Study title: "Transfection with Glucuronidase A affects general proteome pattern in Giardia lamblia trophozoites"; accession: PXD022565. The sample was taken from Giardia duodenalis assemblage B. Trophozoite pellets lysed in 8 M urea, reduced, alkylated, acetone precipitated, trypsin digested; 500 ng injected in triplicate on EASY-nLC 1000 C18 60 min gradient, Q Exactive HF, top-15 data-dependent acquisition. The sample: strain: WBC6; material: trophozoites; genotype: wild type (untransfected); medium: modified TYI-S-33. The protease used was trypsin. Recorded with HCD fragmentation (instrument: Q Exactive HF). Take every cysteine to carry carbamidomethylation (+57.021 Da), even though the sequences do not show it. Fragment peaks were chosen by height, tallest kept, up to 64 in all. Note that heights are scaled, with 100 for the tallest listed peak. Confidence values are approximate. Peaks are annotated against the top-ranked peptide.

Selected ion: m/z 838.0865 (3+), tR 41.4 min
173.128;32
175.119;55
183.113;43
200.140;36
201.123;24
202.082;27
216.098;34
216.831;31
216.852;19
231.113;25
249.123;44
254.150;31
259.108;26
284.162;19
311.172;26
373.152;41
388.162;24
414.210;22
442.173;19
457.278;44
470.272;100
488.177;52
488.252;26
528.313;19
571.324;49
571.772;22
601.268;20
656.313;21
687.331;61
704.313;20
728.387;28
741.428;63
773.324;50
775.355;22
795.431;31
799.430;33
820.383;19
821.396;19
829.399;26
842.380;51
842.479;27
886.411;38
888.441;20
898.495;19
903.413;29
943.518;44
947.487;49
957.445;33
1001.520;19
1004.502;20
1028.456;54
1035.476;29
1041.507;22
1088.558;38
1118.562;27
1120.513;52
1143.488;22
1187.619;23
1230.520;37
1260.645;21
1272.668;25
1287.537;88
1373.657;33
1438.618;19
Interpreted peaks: 175.119 [y_1 +R]; 470.272 [y_4 +PPT]; 571.324 [y_5 +T]; 741.428 [y_7 +GL]; 842.479 [y_8 +T]; 943.518 [y_9 +T]; 1272.668 [y_12 +SEL]; 947.487 [y_18++]; 1118.562 [y_21++ +NDL]; 775.355 [b_7]; 903.413 [b_8 +Q]; 886.411 [b_16++]; 259.108 [b_2-H2O]; 373.152 [b_3-H2O]; 488.177 [b_4-H2O]; 601.268 [b_5-H2O]; 1438.618 [b_13-H2O]; 249.123 [a_2]
First choice: EFNDLGVQEHASELTTGLTPPTR
Confidence: strong, 90%
Lower-ranked matches: none in contention
PTMs: none | Chemical formula: C108H170N30O39 | Theoretical neutral mass: 2511.2241 Da | Precursor mass error: +5.4 ppm | Explained intensity: 34% | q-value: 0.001